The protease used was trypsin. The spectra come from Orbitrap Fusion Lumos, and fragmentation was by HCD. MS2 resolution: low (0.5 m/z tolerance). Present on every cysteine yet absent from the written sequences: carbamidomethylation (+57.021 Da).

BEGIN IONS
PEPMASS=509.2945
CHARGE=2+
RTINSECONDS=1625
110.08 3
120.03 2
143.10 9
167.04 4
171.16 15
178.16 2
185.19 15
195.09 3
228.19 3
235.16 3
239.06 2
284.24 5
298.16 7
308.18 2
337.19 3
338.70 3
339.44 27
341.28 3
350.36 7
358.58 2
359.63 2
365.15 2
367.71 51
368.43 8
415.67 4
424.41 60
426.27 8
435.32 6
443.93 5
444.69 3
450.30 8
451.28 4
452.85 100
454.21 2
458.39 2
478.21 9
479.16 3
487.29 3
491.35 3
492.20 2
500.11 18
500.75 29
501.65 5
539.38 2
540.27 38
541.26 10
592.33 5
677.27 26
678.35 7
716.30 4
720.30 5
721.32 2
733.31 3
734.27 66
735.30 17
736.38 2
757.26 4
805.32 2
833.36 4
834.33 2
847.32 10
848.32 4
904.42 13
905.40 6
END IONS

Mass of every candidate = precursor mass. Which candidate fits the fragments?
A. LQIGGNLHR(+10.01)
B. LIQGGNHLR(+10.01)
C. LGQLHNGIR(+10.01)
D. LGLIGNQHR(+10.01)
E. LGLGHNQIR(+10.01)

Choose E, LGLGHNQIR(+10.01). Matched b and y ions per candidate: 5 for A, 7 for B, 10 for C, 12 for D and 19 for E.

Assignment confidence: 99%
Fragment ions: 110.08 (imm H), 143.10 (a2), 167.04 (y1-18), 171.16 (b2), 185.19 (y1), 284.24 (b3), 298.16 (y2), 339.44 (y5^2+), 341.28 (b4), 367.71 (y6^2+), 424.41 (y7^2+), 426.27 (y3), 450.30 (a5), 452.85 (y8^2+), 478.21 (b5), 479.16 (b5 13C), 500.11 (precursor-18^2+), 540.27 (y4), 541.26 (y4 13C), 592.33 (b6), 677.27 (y5), 678.35 (y5 13C), 716.30 (y6-18), 720.30 (b7), 721.32 (b7 13C), 734.27 (y6), 735.30 (y6 13C), 833.36 (b8), 834.33 (b8 13C), 847.32 (y7), 848.32 (y7 13C), 904.42 (y8), 905.40 (y8 13C)